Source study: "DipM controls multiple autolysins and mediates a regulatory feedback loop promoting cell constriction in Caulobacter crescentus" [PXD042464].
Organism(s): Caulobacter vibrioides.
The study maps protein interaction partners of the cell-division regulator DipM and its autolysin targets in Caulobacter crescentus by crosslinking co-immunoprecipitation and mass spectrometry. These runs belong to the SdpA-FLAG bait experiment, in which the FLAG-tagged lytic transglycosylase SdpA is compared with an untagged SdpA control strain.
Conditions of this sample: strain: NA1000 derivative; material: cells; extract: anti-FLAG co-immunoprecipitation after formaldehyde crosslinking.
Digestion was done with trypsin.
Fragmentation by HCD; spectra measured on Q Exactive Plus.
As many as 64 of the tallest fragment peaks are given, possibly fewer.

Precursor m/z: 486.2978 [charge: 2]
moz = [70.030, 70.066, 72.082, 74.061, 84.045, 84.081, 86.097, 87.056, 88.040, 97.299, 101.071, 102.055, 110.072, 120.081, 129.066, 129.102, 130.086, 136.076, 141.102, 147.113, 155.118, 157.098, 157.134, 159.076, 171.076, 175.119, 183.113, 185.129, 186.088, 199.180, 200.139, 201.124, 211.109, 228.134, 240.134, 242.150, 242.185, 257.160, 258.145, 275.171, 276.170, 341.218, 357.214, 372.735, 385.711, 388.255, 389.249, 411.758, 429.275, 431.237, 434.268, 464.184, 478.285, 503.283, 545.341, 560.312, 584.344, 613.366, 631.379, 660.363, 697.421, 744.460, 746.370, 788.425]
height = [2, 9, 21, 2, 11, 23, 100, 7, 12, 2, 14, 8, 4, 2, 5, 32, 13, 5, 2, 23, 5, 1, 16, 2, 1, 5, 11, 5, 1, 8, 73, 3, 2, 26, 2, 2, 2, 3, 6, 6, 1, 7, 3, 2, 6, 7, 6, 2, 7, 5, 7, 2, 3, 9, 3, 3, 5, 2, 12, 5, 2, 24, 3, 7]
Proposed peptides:
  NLLKDIQK, probability 0.99
Modified residues: none
Calculated monoisotopic mass: 970.5811 Da
Explained intensity: 71%
Bond coverage: 7 of 7
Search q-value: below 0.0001
From protein: DEAD-box ATP-dependent RNA helicase RhpA (CCNA_00878, A0A0H3C5T6)
Identified fragments: 84.045 [immonium Q-NH3]; 84.081 [immonium K-NH3]; 86.097 [immonium L/I]; 87.056 [a1+]; 88.040 [immonium D]; 101.071 [immonium Q]; 129.102 [y1-H2O+]; 130.086 [y1-NH3+]; 147.113 [y1+]; 200.139 [a2+]; 211.109 [b2-NH3+]; 228.134 [b2+]; 242.150 [int. IQ]; 242.185 [int. LK]; 257.160 [y2-H2O+]; 258.145 [y2-NH3+]; 275.171 [y2+]; 341.218 [b3+]; 357.214 [int. LKD]; 372.735 [y6++]; 388.255 [y3+]; 429.275 [y7++]; 503.283 [y4+]; 584.344 [b5+]; 613.366 [y5-H2O+]; 631.379 [y5+]; 697.421 [b6+]; 744.460 [y6+]